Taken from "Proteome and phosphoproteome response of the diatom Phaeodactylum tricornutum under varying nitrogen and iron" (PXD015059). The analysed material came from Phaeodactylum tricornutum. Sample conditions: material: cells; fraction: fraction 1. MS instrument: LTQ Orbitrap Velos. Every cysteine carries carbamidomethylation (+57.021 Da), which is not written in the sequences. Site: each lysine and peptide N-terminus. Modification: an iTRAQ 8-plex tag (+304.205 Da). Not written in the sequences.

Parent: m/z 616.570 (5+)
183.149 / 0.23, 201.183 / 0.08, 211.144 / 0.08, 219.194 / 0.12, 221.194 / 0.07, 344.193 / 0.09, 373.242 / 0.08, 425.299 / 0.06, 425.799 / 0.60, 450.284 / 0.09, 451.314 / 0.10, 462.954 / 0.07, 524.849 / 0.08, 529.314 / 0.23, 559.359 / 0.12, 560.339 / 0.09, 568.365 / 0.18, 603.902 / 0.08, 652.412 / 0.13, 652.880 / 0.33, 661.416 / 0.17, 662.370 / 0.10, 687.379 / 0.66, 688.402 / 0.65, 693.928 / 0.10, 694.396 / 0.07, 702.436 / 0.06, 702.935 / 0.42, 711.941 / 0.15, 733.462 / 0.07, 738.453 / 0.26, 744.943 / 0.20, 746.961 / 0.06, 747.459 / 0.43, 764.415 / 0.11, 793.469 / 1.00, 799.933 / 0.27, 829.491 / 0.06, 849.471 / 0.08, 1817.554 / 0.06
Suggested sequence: LKPTSVSTAPIAGQKPGTSGLR
Est. probability: 99%
Modifications: only the fixed ones | Chemical formula: C115[13C]21H236N37[15N]3O39 | Intensity explained: 77% | Bonds covered: 11 of 21 | Residues whose order the peaks leave open: L1-K2, P3-T4, V6-S7, G13-Q14, P16-R22
What each peak is:
687.379	y7
344.193	y7^2
560.339	y8^2
652.880	y10^2
688.402	y11^2
744.943	y12^2
793.469	y13^2
529.314	y13^3
425.799	b2^2
524.849	b4^2
568.365	b5^2
661.416	b7^2
711.941	b8^2
747.459	b9^2
559.359	b5-H2O^2
652.412	b7-H2O^2
702.935	b8-H2O^2
738.453	b9-H2O^2
183.149	internal-PI-CO
211.144	internal-PI